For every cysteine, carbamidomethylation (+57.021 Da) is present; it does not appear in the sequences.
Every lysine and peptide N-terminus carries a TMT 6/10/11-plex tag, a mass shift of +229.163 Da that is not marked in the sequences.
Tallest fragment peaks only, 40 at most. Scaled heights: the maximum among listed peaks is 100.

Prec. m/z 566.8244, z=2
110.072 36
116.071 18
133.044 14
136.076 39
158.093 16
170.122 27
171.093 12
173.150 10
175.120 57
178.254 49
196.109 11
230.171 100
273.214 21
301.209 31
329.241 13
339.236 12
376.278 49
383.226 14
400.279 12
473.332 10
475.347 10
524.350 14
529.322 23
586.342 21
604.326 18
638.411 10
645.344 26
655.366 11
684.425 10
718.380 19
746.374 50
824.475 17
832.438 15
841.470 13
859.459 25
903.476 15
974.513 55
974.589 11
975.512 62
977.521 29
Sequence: AVEGCIVR (confidence 99%)
Formula: C45[13C]4H86N13[15N]O14S | Monoisotopic mass: 1131.6273 Da | Precursor mass error: +6.1 ppm | Matched intensity: 42% | Cleavages seen: 7 of 7 | Source protein: N(6)-L-threonylcarbamoyladenine synthase (Dhaf_3503, B8FQ60) | Location: 238-245 | Species: Desulfitobacterium hafniense | Observed mass: 1131.634 Da | Order taken from the database: none
Fragment annotation:
110.072 36 unknown
116.071 18 unknown
133.044 14 immonium C(cam)
136.076 39 unknown
158.093 16 y1-NH3
170.122 27 unknown
171.093 12 unknown
173.150 10 unknown
175.120 57 y1
178.254 49 unknown
196.109 11 unknown
230.171 100 cleaved tag
273.214 21 a1
301.209 31 b1
329.241 13 unknown
339.236 12 unknown
376.278 49 unknown
383.226 14 unknown
400.279 12 b2
473.332 10 unknown
475.347 10 unknown
524.350 14 unknown
529.322 23 b3
586.342 21 b4
604.326 18 y5
638.411 10 unknown
645.344 26 unknown
655.366 11 unknown
684.425 10 unknown
718.380 19 a5
746.374 50 b5
824.475 17 unknown
832.438 15 y7
841.470 13 unknown
859.459 25 b6
903.476 15 unknown
974.513 55 unknown
974.589 11 unknown
975.512 62 unknown
977.521 29 unknown

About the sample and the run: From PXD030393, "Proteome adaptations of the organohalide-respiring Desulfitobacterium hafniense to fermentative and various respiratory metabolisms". The sample was taken from Desulfitobacterium hafniense DCB-2. The sample: strain: DCB-2; material: cells; extract: OFF-Gel peptide fraction; fraction: 06. The protease here was trypsin. How were the spectra acquired? On Orbitrap Fusion Lumos, using HCD.